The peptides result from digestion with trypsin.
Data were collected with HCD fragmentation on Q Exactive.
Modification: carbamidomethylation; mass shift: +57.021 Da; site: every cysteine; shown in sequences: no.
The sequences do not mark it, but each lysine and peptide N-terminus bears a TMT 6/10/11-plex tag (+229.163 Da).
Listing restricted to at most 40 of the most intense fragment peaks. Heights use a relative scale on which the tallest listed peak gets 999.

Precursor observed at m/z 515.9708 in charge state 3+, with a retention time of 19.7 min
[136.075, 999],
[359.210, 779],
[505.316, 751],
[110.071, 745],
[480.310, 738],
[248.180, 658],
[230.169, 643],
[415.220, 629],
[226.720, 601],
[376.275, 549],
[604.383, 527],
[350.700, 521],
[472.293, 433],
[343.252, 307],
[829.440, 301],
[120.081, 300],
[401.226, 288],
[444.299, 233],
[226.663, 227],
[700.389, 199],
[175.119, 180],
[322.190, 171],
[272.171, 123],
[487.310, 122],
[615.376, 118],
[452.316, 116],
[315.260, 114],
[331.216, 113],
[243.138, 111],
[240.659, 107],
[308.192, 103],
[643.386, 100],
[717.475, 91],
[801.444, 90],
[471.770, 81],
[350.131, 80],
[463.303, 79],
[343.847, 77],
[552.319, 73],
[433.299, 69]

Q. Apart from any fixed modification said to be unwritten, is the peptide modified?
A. No, nothing to report.

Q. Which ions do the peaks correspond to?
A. H immonium (110.07); Y immonium (136.08); tag ion (230.17); b2++ (240.66); int. EL (243.14); a1 (315.26); b3++ (322.19); b1 (343.25); int. YGE (350.13); b4++ (350.70); y1 (376.28); b5++ (415.22); a2 (452.32); b6++ (471.77); b2 (480.31); y2-H2O (487.31); y2 (505.32); y3 (604.38); a3 (615.38); b3 (643.39); b4 (700.39); y4 (717.48); a5 (801.44); b5 (829.44)

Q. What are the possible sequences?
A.
1. LHYGELVEK - 99%

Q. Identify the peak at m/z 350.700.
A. The ion observed at m/z 350.700 is b4++. It represents the first 4 residues (LHYG), charge 2+.

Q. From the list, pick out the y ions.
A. y1, y2, y3 and y4.

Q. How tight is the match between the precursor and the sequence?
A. Theory gives m/z 515.9729; the error is then -4.0 ppm.

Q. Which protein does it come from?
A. 4-hydroxy-3-methylbut-2-enyl diphosphate reductase, chloroplastic (ISPH, Q94B35), residues 415 to 423 (not unique: other genes encoding it, 2).